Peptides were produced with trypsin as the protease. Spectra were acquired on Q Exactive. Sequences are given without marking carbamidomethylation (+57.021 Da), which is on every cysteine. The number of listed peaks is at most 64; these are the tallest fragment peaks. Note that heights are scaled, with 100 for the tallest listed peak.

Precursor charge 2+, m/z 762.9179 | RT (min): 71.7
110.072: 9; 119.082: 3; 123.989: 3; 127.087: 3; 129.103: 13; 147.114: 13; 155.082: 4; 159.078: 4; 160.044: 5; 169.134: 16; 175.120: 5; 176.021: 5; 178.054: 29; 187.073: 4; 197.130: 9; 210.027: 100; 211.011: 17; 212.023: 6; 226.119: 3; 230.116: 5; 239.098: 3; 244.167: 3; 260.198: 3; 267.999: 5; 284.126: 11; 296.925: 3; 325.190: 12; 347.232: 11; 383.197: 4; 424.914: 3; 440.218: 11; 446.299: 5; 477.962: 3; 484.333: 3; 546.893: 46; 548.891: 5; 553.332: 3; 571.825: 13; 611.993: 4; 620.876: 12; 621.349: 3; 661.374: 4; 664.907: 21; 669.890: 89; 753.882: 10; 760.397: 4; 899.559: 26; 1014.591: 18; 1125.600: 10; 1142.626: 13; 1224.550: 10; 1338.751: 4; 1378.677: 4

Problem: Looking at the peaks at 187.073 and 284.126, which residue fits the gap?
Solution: A residue mass of 97.053, that of proline (P), matches the observed gap of 97.053.

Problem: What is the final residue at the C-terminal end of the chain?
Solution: Lysine (K)

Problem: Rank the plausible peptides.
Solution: GEPVQDPDKIVSLK
Assignment confidence: 0.99

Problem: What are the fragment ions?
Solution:
- y1+, 147.114
- y2+, 260.198
- y3+, 347.232
- y4+, 446.299
- y8+, 899.559
- y9+, 1014.591
- y10++, 571.825
- y12+, 1338.751
- y12++, 669.890
- b2+, 187.073
- b3+, 284.126
- b4+, 383.197
- y1-H2O+, 129.103
- y12-NH3++, 661.374
- a2+, 159.078
- int. PVQ, 325.190
- int. PVQD, 440.218

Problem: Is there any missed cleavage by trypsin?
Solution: Yes, 1; the enzyme did not cut after K9.

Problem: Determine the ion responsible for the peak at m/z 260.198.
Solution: What appears at m/z 260.198 is y2+, namely the last 2 residues (LK), charge 1+.

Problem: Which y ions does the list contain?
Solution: y1, y2, y3, y4, y8, y9, y10 and y12.